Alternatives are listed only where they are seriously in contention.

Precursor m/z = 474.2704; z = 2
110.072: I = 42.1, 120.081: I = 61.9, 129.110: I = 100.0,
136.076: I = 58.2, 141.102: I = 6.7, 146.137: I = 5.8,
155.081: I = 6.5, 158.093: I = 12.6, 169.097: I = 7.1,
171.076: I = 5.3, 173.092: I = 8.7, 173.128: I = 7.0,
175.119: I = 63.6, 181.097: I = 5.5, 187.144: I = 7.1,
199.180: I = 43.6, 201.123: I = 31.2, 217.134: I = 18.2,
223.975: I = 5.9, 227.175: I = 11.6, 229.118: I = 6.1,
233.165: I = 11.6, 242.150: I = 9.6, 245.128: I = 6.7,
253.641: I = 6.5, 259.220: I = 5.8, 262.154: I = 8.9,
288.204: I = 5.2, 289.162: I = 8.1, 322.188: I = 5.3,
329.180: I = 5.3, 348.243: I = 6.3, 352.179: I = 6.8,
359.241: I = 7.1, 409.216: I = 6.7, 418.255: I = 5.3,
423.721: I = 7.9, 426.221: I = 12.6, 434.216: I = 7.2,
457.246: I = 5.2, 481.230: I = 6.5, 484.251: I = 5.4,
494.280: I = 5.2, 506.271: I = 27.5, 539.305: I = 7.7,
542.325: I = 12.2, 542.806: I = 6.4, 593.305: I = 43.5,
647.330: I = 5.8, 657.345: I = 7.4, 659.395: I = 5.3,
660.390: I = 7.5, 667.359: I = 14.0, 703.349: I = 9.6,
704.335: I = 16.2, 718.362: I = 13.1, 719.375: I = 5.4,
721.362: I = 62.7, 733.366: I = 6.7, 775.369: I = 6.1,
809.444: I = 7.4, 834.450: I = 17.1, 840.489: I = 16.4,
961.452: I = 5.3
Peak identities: 175.119: y1 +R, 322.188: y2 +F, 409.216: y3 +S, 506.271: y4 +P, 253.641: y4²⁺, 593.305: y5 +S, 721.362: y6 +Q, 834.450: y7 +L, 227.175: b2 +IL, 158.093: y1-NH3, 245.128: y4-NH3²⁺, 703.349: y6-H2O, 704.335: y6-NH3, 352.179: y6-H2O²⁺, 199.180: a2, 242.150: internal-LQ, 329.180: internal-LQS, 120.081: F immonium
Candidate peptides:
1. ILQSPSFR: secure, 99%
PTMs: none
Molecular formula: C43H70N12O12
Calculated mass: 946.5236 Da
Precursor error: +2.8 ppm
Explained intensity: 43%
Backbone bonds with an ion: 7 of 7
Species: Homo sapiens
Residues the ladder does not order: none

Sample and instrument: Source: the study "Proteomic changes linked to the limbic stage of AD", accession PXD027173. Source species: Homo sapiens. Conditions of this sample: material: brain tissue, entorhinal cortex; clinical group: Alzheimer's disease (Braak stage III-IV); extract: NAS-d3 chemical acetylation, unenriched peptides (global proteome and acetylome). The peptides result from digestion with trypsin. The measurements used Q Exactive HF as the mass spectrometer and HCD for fragmentation.